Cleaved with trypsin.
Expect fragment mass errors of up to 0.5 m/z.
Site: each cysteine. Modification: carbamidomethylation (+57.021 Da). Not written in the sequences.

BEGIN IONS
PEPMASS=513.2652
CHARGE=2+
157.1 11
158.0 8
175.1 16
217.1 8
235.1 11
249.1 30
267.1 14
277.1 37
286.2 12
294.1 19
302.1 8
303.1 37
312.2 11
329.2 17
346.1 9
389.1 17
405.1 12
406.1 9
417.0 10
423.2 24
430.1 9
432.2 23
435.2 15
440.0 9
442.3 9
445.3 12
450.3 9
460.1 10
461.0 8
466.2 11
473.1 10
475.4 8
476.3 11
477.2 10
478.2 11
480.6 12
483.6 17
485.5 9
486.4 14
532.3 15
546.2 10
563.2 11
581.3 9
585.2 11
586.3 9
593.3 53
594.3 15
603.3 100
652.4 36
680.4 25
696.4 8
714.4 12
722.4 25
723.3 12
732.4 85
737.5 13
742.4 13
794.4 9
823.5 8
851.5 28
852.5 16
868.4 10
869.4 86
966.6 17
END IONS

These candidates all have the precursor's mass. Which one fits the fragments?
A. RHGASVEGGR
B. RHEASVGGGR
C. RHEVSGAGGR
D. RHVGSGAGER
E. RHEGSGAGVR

Answer: B

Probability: 0.99
Peak assignments:
603.3 y7
869.4 y9
732.4 y8
277.1 b2-17
851.5 b9
680.4 b6
423.2 b3
294.1 b2
329.2 y4-17
175.1 y1
852.5 b9 M+1
435.2 y9^2+
532.3 y6
737.5 b7
714.4 y8-18
445.3 y5
405.1 b3-18
466.2 a4
476.3 b4-18
157.1 y1-18
563.2 b5-18
794.4 b8
346.1 y4
581.3 b5
302.1 y7^2+